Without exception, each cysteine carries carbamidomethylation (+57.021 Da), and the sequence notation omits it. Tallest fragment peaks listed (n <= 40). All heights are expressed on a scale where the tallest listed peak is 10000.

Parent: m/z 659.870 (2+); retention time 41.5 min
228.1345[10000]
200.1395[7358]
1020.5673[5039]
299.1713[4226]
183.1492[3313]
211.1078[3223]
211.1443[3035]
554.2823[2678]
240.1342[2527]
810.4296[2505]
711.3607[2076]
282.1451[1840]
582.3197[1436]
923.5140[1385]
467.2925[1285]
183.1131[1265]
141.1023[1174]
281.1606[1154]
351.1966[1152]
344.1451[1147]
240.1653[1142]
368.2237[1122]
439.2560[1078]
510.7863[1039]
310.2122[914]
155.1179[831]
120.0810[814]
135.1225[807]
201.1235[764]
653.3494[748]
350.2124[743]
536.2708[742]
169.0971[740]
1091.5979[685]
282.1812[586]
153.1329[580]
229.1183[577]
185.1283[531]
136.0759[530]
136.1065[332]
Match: NLAPLVEDVQSK[+6.0201] (prob. 0.99)
Share of listed intensity explained: 91%
Bond coverage: 10 of 11
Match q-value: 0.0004
Protein match: Apolipoprotein A-IV (Apoa4, P06728)
Order taken from the database: N1-L2
Annotation:
| m/z | ion |
|---|---|
| 153.1329 | y_1 |
| 240.1653 | y_2 |
| 368.2237 | y_3 |
| 467.2925 | y_4 |
| 582.3197 | y_5 |
| 711.3607 | y_6 |
| 810.4296 | y_7 |
| 923.5140 | y_8 |
| 1020.5673 | y_9 |
| 510.7863 | y_9++ |
| 1091.5979 | y_10 |
| 228.1345 | b_2 |
| 299.1713 | b_3 |
| 135.1225 | y_1-H2O |
| 136.1065 | y_1-NH3 |
| 350.2124 | y_3-H2O |
| 351.1966 | y_3-NH3 |
| 211.1078 | b_2-NH3 |
| 281.1606 | b_3-H2O |
| 282.1451 | b_3-NH3 |
| 200.1395 | a_2 |
| 141.1023 | int. AP-CO |
| 169.0971 | int. AP |
| 183.1492 | int. PL-CO |
| 185.1283 | int. LA |
| 201.1235 | int. VE-CO |
| 211.1443 | int. PL |
| 229.1183 | int. VE |
| 282.1812 | int. LAP |
| 310.2122 | int. PLV |
| 344.1451 | int. VED |
| 439.2560 | int. PLVE |
| 554.2823 | int. PLVED |
| 653.3494 | int. PLVEDV |

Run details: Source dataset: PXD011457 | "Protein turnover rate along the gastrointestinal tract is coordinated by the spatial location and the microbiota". Sample species: Mus musculus. The digestion used trypsin. The technique used to fragment the peptides was HCD.